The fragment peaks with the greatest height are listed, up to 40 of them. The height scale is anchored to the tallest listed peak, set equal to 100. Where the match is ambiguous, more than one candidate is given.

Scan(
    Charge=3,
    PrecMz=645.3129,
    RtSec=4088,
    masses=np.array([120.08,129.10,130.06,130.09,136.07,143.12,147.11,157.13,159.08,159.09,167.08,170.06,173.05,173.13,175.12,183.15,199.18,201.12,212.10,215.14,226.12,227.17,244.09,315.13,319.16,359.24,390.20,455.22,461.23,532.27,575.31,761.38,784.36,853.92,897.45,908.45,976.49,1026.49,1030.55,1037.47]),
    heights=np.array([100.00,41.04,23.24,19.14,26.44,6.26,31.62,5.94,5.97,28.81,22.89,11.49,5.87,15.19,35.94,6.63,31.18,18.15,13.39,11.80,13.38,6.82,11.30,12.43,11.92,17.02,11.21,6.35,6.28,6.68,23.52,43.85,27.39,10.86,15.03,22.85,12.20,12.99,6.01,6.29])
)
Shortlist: {"IQHGSGFGIEFN[Deamidated]ATDALR": "85%"}
Monoisotopic mass: 1932.9330 Da
Intensity explained: 41%
Bond coverage: 7 of 17
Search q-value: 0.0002
Source protein: TIP41-like protein (Tiprl, Q8BH58)
Residues: 57-74
Protein's organism: Mus musculus
Observed mass: 1932.917 Da
Residues whose order the peaks leave open: I1-G8, N12-A13, T14-D15, A16-L17
Assigned peaks:
mz,ion
120.08,imm. F
175.12,y1
359.24,y3
575.31,y5
761.38,y7
784.36,b8
897.45,b9
908.45,y8
1026.49,b10
1037.47,y9

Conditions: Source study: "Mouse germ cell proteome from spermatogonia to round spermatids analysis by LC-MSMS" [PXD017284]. This one is from Mus musculus. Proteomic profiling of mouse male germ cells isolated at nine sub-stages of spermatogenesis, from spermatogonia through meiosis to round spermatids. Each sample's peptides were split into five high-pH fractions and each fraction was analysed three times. Proteins were subjected to digestion with trypsin. Measured on Q Exactive HF (HCD).